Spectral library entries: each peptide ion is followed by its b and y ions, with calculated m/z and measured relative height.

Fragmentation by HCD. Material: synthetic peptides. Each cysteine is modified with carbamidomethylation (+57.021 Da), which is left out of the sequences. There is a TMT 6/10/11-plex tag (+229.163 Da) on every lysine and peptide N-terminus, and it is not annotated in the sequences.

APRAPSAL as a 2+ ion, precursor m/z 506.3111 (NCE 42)
peak 132.102 35 <y1>
peak 203.139 26 <y2>
peak 290.171 8 <y3>
peak 301.207 100 <b1>
peak 313.203 14 <b4^2>
peak 361.729 5 <b5^2>
peak 387.224 38 <y4>
peak 405.245 21 <b6^2>
peak 440.764 13 <b7^2>
peak 458.261 12 <y5>
peak 554.361 5 <b3>
peak 614.362 3 <y6>
peak 711.415 38 <y7>
peak 809.483 3 <b6>

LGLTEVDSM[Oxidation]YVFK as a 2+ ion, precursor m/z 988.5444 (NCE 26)
peak 343.254 67 <b1>
peak 376.276 100 <y1>
peak 513.360 67 <b3>
peak 523.344 67 <y2>
peak 743.450 67 <b5>
peak 842.518 67 <b6>
peak 1019.543 100 <y6>
peak 1134.570 33 <y7>
peak 1453.745 33 <b11>

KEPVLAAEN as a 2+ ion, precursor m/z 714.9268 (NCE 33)
peak 133.061 9 <y1>
peak 262.103 5 <y2>
peak 333.140 3 <y3>
peak 404.178 1 <y4>
peak 456.800 48 <b4^2>
peak 513.342 72 <b5^2>
peak 517.262 2 <y5>
peak 548.860 100 <b6^2>
peak 584.379 73 <b7^2>
peak 587.428 8 <b1>
peak 648.900 64 <b8^2>
peak 713.383 2 <y7>
peak 716.471 13 <b2>
peak 813.523 1 <b3>
peak 912.592 9 <b4>
peak 1025.676 8 <b5>
peak 1096.713 7 <b6>
peak 1167.750 4 <b7>
peak 1296.793 2 <b8>

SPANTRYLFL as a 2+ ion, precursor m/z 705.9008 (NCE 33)
peak 132.102 2 <y1>
peak 279.170 24 <y2>
peak 317.202 100 <b1>
peak 392.254 1 <y3>
peak 428.746 34 <b6^2>
peak 485.292 8 <b3>
peak 510.277 10 <b7^2>
peak 547.803 3 <y9^2>
peak 566.819 25 <b8^2>
peak 599.335 13 <b4>
peak 640.353 45 <b9^2>
peak 700.383 5 <b5>
peak 711.419 4 <y5>
peak 812.466 3 <y6>
peak 926.509 2 <y7>
peak 997.547 2 <y8>
peak 1094.599 52 <y9>

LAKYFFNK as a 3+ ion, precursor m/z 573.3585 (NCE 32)
peak 343.254 45 <b1>
peak 376.276 56 <y1>
peak 386.278 48 <b3^2>
peak 414.291 16 <b2>
peak 467.810 46 <b4^2>
peak 490.319 38 <y2>
peak 541.344 100 <b5^2>
peak 614.878 46 <b6^2>
peak 637.387 67 <y3>
peak 652.892 27 <y6^2>
peak 671.900 27 <b7^2>
peak 688.411 94 <y7^2>
peak 784.456 37 <y4>
peak 947.519 24 <y5>